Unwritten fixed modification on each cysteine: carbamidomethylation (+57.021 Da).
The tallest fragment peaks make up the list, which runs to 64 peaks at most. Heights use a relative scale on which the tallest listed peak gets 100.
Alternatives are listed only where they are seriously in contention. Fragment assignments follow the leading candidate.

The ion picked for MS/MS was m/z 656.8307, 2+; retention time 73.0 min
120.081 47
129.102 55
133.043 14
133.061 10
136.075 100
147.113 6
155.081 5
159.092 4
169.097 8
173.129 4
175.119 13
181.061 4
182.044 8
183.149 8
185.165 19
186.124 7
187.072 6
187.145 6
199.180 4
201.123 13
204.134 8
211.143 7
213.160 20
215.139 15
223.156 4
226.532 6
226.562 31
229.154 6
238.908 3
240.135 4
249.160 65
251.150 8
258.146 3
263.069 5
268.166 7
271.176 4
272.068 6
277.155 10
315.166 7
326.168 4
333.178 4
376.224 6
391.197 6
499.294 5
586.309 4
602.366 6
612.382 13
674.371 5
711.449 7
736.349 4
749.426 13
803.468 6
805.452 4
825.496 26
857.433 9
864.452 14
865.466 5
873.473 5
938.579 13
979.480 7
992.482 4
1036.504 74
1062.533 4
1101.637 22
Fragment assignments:
- F immonium, 120.081
- Y immonium, 136.075
- y1+, 175.119
- internal VI-CO, 185.165
- internal VI, 213.160
- a2+, 249.160
- y2-NH3+, 271.176
- b2+, 277.155
- internal TNV, 315.166
- y5+, 602.366
- y6+, 749.426
- y7+, 864.452
- y8+, 979.480
- y9+, 1036.504
Putative peptide: YIGDDFTNVIR
Match confidence: 80%
Other contenders: YIGDDFTNVLR (15%)
The sequence fits with Ile and with Leu.
Measured neutral mass: 1311.647 Da

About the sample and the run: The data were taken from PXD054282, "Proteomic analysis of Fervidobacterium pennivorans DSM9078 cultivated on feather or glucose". organism=Fervidobacterium pennivorans DSM 9078. Experimental condition: strain: DSM 9078; genome: CP003260. Protease for the digest: trypsin. Instrument for these spectra: Orbitrap Exploris 480.